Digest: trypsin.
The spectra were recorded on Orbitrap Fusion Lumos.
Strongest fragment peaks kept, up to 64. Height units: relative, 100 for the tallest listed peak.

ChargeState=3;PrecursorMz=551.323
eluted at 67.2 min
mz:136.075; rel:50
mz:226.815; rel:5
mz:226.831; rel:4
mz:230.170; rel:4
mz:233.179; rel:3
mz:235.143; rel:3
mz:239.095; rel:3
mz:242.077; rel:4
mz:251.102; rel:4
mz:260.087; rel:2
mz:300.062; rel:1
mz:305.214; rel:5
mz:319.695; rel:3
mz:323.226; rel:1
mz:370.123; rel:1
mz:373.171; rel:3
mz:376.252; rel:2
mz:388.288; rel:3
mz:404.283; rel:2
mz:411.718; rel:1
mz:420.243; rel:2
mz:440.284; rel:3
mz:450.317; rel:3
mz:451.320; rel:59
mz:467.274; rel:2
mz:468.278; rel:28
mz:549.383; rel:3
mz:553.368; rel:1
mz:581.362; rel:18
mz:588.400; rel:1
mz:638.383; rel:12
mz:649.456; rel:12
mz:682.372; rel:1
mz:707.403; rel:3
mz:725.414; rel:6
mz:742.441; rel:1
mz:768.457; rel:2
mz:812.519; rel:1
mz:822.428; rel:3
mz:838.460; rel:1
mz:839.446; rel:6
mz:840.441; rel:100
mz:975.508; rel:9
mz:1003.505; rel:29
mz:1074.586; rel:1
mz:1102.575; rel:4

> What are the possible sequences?
[TMTpro]-YLGSDYVVK[TMTpro]
Posterior probability: 0.99
Runners-up: none close

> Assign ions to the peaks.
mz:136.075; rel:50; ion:Y immonium
mz:226.815; rel:5; ion:none
mz:226.831; rel:4; ion:none
mz:230.170; rel:4; ion:none
mz:233.179; rel:3; ion:none
mz:235.143; rel:3; ion:none
mz:239.095; rel:3; ion:none
mz:242.077; rel:4; ion:int GSD-H2O
mz:251.102; rel:4; ion:none
mz:260.087; rel:2; ion:int GSD
mz:300.062; rel:1; ion:none
mz:305.214; rel:5; ion:cleaved tag
mz:319.695; rel:3; ion:none
mz:323.226; rel:1; ion:none
mz:370.123; rel:1; ion:none
mz:373.171; rel:3; ion:int LGSD
mz:376.252; rel:2; ion:none
mz:388.288; rel:3; ion:none
mz:404.283; rel:2; ion:none
mz:411.718; rel:1; ion:none
mz:420.243; rel:2; ion:none
mz:440.284; rel:3; ion:a1
mz:450.317; rel:3; ion:none
mz:451.320; rel:59; ion:y1
mz:467.274; rel:2; ion:none
mz:468.278; rel:28; ion:b1
mz:549.383; rel:3; ion:none
mz:553.368; rel:1; ion:a2
mz:581.362; rel:18; ion:b2
mz:588.400; rel:1; ion:none
mz:638.383; rel:12; ion:b3
mz:649.456; rel:12; ion:y3
mz:682.372; rel:1; ion:none
mz:707.403; rel:3; ion:b4-H2O
mz:725.414; rel:6; ion:b4
mz:742.441; rel:1; ion:none
mz:768.457; rel:2; ion:none
mz:812.519; rel:1; ion:y4
mz:822.428; rel:3; ion:b5-H2O
mz:838.460; rel:1; ion:none
mz:839.446; rel:6; ion:none
mz:840.441; rel:100; ion:b5
mz:975.508; rel:9; ion:a6
mz:1003.505; rel:29; ion:b6
mz:1074.586; rel:1; ion:a7
mz:1102.575; rel:4; ion:b7

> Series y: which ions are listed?
y1, y3 and y4.

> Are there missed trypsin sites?
There are none.

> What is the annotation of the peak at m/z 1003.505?
m/z 1003.505 is identified as b6, representing the first 6 residues (YLGSDY), charge 1+.